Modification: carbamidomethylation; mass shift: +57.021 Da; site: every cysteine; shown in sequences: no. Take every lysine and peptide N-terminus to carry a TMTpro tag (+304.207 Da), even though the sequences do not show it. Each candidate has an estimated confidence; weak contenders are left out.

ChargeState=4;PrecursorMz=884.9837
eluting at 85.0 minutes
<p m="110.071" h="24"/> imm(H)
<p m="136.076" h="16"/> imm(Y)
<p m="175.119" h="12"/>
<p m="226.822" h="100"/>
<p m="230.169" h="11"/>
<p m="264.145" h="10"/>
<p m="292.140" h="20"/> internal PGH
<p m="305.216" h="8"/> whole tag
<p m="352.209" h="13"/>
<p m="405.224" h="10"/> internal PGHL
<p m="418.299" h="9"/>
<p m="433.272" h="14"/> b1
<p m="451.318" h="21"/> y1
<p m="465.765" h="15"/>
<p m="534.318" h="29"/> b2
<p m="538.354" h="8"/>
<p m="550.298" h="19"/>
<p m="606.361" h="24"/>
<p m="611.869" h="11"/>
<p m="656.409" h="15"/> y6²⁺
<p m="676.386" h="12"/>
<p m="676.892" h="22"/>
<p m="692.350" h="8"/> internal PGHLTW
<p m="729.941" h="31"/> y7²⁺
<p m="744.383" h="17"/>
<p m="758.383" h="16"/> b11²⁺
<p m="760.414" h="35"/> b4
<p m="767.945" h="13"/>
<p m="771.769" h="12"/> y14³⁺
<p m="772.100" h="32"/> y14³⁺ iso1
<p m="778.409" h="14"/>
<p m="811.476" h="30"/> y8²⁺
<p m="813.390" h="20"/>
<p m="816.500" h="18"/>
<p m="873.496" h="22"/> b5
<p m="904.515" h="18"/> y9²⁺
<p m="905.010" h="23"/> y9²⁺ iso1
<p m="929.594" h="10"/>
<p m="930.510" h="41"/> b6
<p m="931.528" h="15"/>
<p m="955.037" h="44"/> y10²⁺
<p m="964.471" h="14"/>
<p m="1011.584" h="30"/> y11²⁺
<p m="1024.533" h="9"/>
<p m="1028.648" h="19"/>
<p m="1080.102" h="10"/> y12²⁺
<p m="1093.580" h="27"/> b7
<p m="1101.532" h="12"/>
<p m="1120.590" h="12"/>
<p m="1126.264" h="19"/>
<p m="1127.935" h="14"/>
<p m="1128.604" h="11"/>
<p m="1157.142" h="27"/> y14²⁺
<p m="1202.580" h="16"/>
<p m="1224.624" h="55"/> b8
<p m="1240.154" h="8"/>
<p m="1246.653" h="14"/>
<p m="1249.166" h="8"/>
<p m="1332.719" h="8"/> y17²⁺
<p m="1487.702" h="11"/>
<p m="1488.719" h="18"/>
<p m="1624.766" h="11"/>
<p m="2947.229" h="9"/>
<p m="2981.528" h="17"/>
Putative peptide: QTPEIGYMPGHLTWYFGEELKK [very strong]
Mods: only the fixed ones; Chemical formula: C147[13C]21H253N31[15N]6O43S; Monoisotopic mass: 3535.8995 Da; Precursor error: +1.7 ppm; Bonds covered: 15 of 21; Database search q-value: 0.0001

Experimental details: The proteins were cleaved with trypsin. Acquisition was done on Orbitrap Fusion Lumos.